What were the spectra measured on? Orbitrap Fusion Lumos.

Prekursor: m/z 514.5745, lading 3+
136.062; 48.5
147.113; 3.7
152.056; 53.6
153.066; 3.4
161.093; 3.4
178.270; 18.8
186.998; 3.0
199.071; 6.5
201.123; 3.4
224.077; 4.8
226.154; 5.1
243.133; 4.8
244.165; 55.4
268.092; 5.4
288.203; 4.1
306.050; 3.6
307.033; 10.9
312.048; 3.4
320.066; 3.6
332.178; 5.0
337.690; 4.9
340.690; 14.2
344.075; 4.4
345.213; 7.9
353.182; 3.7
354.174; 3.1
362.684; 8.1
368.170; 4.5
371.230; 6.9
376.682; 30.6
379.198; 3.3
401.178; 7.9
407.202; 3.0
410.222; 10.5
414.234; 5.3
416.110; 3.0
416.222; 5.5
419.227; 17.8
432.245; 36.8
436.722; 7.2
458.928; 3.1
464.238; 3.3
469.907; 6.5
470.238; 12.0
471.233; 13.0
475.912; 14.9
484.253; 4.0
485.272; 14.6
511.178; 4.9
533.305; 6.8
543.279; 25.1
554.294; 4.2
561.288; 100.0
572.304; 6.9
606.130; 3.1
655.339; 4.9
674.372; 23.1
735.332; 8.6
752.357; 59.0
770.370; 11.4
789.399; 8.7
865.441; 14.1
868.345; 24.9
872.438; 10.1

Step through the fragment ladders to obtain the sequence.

Since the precursor at m/z 514.5745 has charge 3+, its neutral mass is 1540.702 Da.

Series: y; read from: C-terminus; start: water plus a proton (19.018):
y1 147.113: +128.095 = K
y2 244.165: +97.052 = P
y3 345.213: +101.048 = T
y4 432.245: +87.032 = S
y5 561.288: +129.043 = E
y6 674.372: +113.084 = L/I
y7 789.399: +115.027 = D
The gap from the last y ion to the whole peptide (MH+) is 752.31, which corresponds to unidentified residues

From the N-terminus, the b series, with one proton (1.007) as its origin:
b ion 371.230: +370.223 = unidentified residues
b ion 485.272: +114.042 = a mass that would fit N, or G + G
b ion 572.304: +87.032 = S
b ion 868.345: +296.041 = unidentified residues

Given the precursor mass, the b ion at 572.304 and the y ion at 789.399 break bonds that are 181.01 apart: T(+79.97)

These singly charged ions give only part of the sequence: [370.223][114.042]ST[Phospho]DLESTPK. Each L may be isoleucine.

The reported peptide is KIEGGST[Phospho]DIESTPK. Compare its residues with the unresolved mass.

370.223 Da is KIE, whose residues add up to 370.222.
114.042 Da is GG, whose residues add up to 114.043.
Its calculated mass is 1540.702 Da, and the precursor gives 1540.702.

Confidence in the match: 85%
Other possibilities: KIEGGS[Phospho]TDIESTPK 15%
Ion assignments, taking the likeliest candidate: 147.113: y1+; 226.154: y2-H2O+; 243.133: IE internal; 244.165: y2+; 337.690: y6++; 345.213: y3+; 371.230: b3+; 414.234: y4-H2O+; 432.245: y4+; 436.722: y8-H3PO4++; 485.272: b5+; 543.279: y5-H2O+; 554.294: b6-H2O+; 561.288: y5+; 572.304: b6+; 655.339: b7-H3PO4+; 674.372: y6+; 770.370: b8-H3PO4+; 789.399: y7+; 868.345: b8+; 872.438: y8-H3PO4+